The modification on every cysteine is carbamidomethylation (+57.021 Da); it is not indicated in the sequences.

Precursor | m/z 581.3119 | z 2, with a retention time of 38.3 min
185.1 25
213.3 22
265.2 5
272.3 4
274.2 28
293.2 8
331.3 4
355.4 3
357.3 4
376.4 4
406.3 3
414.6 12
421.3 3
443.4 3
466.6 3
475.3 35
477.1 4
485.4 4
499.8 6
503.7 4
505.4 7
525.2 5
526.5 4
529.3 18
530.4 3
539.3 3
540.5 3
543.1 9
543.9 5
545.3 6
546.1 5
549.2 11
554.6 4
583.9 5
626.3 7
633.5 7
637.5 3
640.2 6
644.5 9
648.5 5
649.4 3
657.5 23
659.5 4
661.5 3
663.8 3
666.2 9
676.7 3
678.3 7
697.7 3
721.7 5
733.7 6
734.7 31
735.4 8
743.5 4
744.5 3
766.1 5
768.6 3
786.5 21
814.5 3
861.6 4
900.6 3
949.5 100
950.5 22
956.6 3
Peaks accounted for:
mz,ion
357.3,y(3)
414.6,y(4)
529.3,y(5)
657.5,y(6)
786.5,y(7)
949.5,y(8)
475.3,y(8)²⁺
213.3,b(2)
376.4,b(3)
505.4,b(4)
633.5,b(5)
768.6,y(7)-H2O
185.1,a(2)
530.4,y(5) 13C
950.5,y(8) 13C
Best hit: LVYEQDGPLK (99%)
Formula: C53H84N12O17
Theoretical neutral mass: 1160.6077 Da
Organism: Sus scrofa
Observed mass: 1160.609 Da
Specificity: one end was not made by the enzyme

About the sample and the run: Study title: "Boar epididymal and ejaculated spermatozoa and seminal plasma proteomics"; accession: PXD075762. Sample source (organism): Sus scrofa domesticus. Experimental condition: strain: Pietrain; material: epididymal spermatozoa; health: mature fertile; fraction: gel band 14; extract: SDS extraction, SDS-PAGE in-gel tryptic digest. The protein sample was treated with trypsin for digestion. The spectra come from LTQ Orbitrap Velos, and fragmentation was by CID. Fragment tolerance: 0.5 m/z.